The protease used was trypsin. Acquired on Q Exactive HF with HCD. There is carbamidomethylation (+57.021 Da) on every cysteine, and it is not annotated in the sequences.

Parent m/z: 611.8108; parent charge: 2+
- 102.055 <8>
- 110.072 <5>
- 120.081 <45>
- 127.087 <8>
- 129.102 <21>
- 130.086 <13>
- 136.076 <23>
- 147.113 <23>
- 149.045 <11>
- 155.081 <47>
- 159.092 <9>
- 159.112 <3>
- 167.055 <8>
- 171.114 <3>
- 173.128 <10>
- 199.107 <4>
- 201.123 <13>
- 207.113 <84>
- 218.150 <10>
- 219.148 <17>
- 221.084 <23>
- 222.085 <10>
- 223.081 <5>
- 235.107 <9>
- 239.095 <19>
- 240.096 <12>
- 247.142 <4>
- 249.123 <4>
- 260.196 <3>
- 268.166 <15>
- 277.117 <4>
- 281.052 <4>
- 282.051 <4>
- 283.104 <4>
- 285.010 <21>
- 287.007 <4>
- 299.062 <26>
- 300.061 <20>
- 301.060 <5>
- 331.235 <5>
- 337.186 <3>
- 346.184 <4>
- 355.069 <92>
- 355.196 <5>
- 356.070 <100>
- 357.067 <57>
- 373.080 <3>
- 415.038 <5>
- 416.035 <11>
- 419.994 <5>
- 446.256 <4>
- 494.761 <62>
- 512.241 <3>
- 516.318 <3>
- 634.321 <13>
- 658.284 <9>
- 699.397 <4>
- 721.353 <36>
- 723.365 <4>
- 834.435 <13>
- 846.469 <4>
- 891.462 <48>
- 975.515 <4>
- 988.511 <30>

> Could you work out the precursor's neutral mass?
Mass (neutral) 1221.607 Da, computed as (m/z − 1.00728) × 2.

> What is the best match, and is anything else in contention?
SFPGLSGMDLAK (0.99)

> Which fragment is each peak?
207.113 -> a2 | 494.761 -> y10++ | 891.462 -> y9 | 120.081 -> F immonium | 721.353 -> y7 | 988.511 -> y10 | 147.113 -> y1 | 129.102 -> y1-H2O | 268.166 -> int. PGL | 634.321 -> y6 | 834.435 -> y8 | 130.086 -> y1-NH3 | 201.123 -> y2-NH3 | 218.150 -> y2 | 235.107 -> b2 | 355.196 -> int. PGLS | 331.235 -> y3 | 446.256 -> y4

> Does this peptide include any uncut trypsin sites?
Count: 0.